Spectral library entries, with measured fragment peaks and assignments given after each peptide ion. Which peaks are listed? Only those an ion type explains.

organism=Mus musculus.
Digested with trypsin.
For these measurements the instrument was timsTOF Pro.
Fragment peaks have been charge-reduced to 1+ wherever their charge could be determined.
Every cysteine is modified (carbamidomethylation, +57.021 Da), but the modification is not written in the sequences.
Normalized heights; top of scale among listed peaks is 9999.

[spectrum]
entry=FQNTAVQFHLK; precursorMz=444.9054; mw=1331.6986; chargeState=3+
(672.3829 9999) y5
(655.3535 6850) y5-NH3
(544.3211 6782) y4
(397.2544 6557) y3
(413.1896 4150) QFH internal
(842.4824 3354) y7
(562.2559 2397) b5
(398.2170 1609) FHL internal
(276.1331 1504) b2
(473.2130 1456) b4-H2O
(251.1477 1371) HL internal
ID confidence: 99%

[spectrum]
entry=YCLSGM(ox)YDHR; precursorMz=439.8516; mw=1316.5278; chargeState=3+
(881.3544 9999) y7
(817.3588 7060) y7-CH4SO
(312.1761 6655) y2
(590.2668 5971) y4
(730.3258 5956) y6-CH4SO
(994.4384 1457) y8
(1154.4672 1123) y9
(673.3054 1083) y5-CH4SO
(1090.4680 960) y9-CH4SO
(573.2410 726) y4-NH3
(294.1653 558) y2-H2O
(794.3152 477) y6
(296.1033 462) a2
(1136.4486 429) y9-H2O
ID confidence: 99%

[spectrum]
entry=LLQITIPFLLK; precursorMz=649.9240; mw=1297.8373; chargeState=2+
(617.4011 9999) y5
(831.5319 5068) y7
(1054.6647 4360) y9-H2O
(944.6157 3725) y8
(1072.6711 3027) y9
(730.4857 1919) y6
(355.2328 1816) b3
(1055.6440 916) y9-NH3
(358.2102 895) IPF internal
(551.3563 609) b5-H2O
(260.1968 332) y2
(343.1974 326) QIT internal
(471.2972 307) IPFL internal
(373.2788 287) y3
ID confidence: 99%